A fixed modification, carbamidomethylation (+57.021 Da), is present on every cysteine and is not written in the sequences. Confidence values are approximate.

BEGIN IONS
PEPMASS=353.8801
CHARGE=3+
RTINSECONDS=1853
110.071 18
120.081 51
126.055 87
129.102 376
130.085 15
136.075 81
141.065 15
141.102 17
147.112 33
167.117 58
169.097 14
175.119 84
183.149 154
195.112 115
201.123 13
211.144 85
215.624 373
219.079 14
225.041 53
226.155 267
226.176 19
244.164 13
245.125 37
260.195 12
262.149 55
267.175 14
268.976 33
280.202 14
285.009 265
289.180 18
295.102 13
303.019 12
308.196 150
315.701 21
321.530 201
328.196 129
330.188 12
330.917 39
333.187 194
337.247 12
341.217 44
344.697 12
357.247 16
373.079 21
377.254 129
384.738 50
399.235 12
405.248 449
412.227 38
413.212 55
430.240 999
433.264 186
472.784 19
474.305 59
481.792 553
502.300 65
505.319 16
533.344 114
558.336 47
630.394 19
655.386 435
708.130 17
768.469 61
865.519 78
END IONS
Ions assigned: 141.102 = int. PA-CO | 167.117 = a2 | 169.097 = int. PA | 175.119 = y1 | 183.149 = int. PL-CO | 195.112 = b2 | 211.144 = int. PL | 215.624 = y4++ | 226.155 = int. PK | 245.125 = y2-NH3 | 262.149 = y2 | 289.180 = y8+++ | 308.196 = int. PPL | 315.701 = b6++ | 321.530 = y9+++ | 328.196 = y6++ | 333.187 = y3 | 377.254 = a4 | 384.738 = y7++ | 405.248 = b4 | 412.227 = y4-H2O | 413.212 = y4-NH3 | 430.240 = y4 | 433.264 = y8++ | 472.784 = y9-H2O++ | 474.305 = a5 | 481.792 = y9++ | 502.300 = b5 | 533.344 = int. PPLPK | 558.336 = y5 | 630.394 = b6 | 655.386 = y6 | 768.469 = y7 | 865.519 = y8
ID: PPPLPKPASR (99%)
Modified residues: none; Theoretical neutral mass: 1058.6237 Da; Precursor mass error: -4.9 ppm; Explained intensity: 80%; Backbone bonds with an ion: 9 of 9; Organism: Homo sapiens; Measured neutral mass: 1058.618 Da; Residues whose order the peaks leave open: none

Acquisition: organism=Homo sapiens. These are HCD spectra.